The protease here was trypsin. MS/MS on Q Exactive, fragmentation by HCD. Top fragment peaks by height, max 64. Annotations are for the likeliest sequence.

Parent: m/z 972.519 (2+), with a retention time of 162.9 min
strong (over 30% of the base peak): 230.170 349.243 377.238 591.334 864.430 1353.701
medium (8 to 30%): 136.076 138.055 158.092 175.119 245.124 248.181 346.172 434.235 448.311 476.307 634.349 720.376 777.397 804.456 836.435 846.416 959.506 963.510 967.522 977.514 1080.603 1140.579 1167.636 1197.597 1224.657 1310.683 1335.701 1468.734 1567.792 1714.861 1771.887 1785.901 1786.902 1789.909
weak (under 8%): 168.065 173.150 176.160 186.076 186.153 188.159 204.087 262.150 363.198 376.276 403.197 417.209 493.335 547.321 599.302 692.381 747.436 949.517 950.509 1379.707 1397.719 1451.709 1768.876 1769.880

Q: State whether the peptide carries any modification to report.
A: Yes, modified as follows: a TMT 6/10/11-plex tag on the N-terminus.

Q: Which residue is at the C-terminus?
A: Arginine (R)

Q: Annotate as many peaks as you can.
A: {"y1 +R": 175.119, "y2 +S": 262.150, "y3 +T": 363.198, "y4 +A": 434.235, "y5 +I": 547.321, "y6 +S": 634.349, "y7 +L": 747.436, "y8 +G": 804.456, "y9 +Y": 967.522, "y10 +L": 1080.603, "y11 +S": 1167.636, "y12 +G": 1224.657, "y13 +E": 1353.701, "y14 +D": 1468.734, "y15 +V": 1567.792, "b1 +(tmt)-F": 377.238, "b2 +V": 476.307, "b3 +D": 591.334, "b4 +E": 720.376, "b5 +G": 777.397, "b6 +S": 864.430, "b7 +L": 977.514, "b8 +Y": 1140.579, "b9 +G": 1197.597, "b10 +L": 1310.683, "b11 +S": 1397.719, "y1-NH3": 158.092, "y2-NH3": 245.124, "y3-NH3": 346.172, "y4-NH3": 417.209, "y9-H2O": 949.517, "y13-H2O": 1335.701, "y14-NH3": 1451.709, "b6-H2O": 846.416, "b7-H2O": 959.506, "b11-H2O": 1379.707, "a1": 349.243, "a2": 448.311, "a4": 692.381, "a6": 836.435, "p-H2O++": 963.510, "Y immonium": 136.076, "intact tag": 230.170}

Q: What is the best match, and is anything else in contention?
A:
  (tmt)-FVDEGSLYGLSIATSR (firm, 99%)

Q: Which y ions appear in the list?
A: y1, y2, y3, y4, y5, y6, y7, y8, y9, y10, y11, y12, y13, y14 and y15.

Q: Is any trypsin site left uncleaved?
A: No site was missed.